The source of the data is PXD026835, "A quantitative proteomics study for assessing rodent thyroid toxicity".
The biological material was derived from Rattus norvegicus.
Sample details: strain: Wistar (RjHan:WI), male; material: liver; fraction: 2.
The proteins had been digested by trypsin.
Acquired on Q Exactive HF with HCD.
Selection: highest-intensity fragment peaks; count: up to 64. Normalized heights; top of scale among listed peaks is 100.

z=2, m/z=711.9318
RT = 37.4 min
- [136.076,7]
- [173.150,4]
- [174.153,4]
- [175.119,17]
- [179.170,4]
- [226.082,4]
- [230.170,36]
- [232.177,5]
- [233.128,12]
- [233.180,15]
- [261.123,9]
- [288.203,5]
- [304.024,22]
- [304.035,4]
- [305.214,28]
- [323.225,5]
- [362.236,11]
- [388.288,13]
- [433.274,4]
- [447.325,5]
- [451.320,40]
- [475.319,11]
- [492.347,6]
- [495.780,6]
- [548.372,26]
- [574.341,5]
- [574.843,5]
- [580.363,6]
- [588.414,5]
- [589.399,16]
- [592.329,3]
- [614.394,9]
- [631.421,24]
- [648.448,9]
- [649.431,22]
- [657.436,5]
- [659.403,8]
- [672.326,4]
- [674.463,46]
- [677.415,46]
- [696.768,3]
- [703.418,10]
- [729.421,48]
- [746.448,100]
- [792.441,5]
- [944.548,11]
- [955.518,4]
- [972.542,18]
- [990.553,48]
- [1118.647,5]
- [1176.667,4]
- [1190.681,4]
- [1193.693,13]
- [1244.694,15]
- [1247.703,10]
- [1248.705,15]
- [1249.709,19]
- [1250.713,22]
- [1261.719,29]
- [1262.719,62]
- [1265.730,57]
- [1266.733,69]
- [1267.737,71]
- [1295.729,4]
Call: (tmtpro)-GLRDPEK(tmtpro), near certain, 99%
Modified residues: a TMTpro tag on the N-terminus and a TMTpro tag on K7
Precursor error: +0.2 ppm
Backbone bonds with an ion: 6 of 6
Protein's organism: Rattus norvegicus
Order not fixed by the main ion series: none
Explained peaks:
305.21  tag ion
362.24  b_1
447.33  a_2
451.32  y_1
475.32  b_2
580.36  y_2
614.39  b_3-NH3
631.42  b_3
659.40  y_3-H2O
677.42  y_3
703.42  prec-NH3++
729.42  b_4-NH3
746.45  b_4
792.44  y_4
944.55  a_6
955.52  b_6-NH3
972.54  b_6